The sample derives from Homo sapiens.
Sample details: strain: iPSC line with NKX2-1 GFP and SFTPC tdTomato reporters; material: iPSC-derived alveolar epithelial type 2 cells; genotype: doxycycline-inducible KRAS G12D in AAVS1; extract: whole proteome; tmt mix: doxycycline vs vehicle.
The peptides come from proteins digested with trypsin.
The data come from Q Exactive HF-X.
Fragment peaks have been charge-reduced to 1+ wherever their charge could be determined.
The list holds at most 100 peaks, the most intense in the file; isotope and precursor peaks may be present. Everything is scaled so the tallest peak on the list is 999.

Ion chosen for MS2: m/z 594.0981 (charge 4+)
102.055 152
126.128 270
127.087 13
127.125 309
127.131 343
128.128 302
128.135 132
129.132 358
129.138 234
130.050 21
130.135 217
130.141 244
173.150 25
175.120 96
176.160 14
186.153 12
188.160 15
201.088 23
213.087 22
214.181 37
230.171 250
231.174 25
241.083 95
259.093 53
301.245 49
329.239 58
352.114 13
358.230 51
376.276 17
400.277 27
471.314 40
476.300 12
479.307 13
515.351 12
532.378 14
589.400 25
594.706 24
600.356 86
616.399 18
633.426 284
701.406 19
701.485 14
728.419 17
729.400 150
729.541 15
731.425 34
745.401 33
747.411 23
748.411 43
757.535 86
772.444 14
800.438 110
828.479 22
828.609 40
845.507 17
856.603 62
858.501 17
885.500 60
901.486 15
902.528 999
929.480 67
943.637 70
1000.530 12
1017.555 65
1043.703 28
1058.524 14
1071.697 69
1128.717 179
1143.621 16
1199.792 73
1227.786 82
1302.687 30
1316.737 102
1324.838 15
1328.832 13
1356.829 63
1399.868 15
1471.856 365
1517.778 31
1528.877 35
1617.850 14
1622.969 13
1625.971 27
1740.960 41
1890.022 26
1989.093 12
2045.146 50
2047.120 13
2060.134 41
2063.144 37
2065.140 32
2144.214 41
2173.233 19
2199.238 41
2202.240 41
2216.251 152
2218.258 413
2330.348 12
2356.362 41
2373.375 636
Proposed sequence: (+229.16)-VAK(+229.16)VSQGVEDGPDTK(+229.16)R
Certainty: almost certain
PTMs: a TMT 6/10/11-plex tag on the N-terminus, a TMT 6/10/11-plex tag on K3 and a TMT 6/10/11-plex tag on K15
Elemental formula: C94[13C]12H180N25[15N]3O32
Calculated monoisotopic mass: 2372.3632 Da
Precursor mass error: +0.0 ppm
Cleavages seen: 14 of 15
Protein match: SUMO-activating enzyme subunit 1 (SAE1, Q9UBE0)
Residues: 181-196
Protein's organism: Homo sapiens
Observed mass: 2372.363 Da
Order not shown by the fragments: P12-D13
Peaks accounted for: 102.055 imm(E), 126.128 reporter, 127.125 reporter, 127.131 reporter, 128.128 reporter, 128.135 reporter, 129.132 reporter, 129.138 reporter, 130.135 reporter, 130.141 reporter, 175.120 y1, 213.087 internal-PD, 230.171 intact tag, 231.174 intact tag M+1, 301.245 a1, 329.239 b1, 400.277 b2, 515.351 y2-NH3, 532.378 y2, 616.399 y3-NH3, 633.426 y3, 729.541 a3, 731.425 y4-NH3, 757.535 b3, 828.479 y5-NH3, 828.609 a4, 845.507 y5, 856.603 b4, 885.500 y6-NH3, 902.528 y6, 943.637 b5, 1000.530 y7-NH3, 1017.555 y7, 1043.703 a6, 1071.697 b6, 1128.717 b7, 1199.792 a8, 1227.786 b8, 1302.687 y10, 1328.832 a9, 1356.829 b9, 1471.856 b10, 1517.778 y12, 1528.877 b11, 1740.960 b13, 2045.146 y15, 2373.375 parent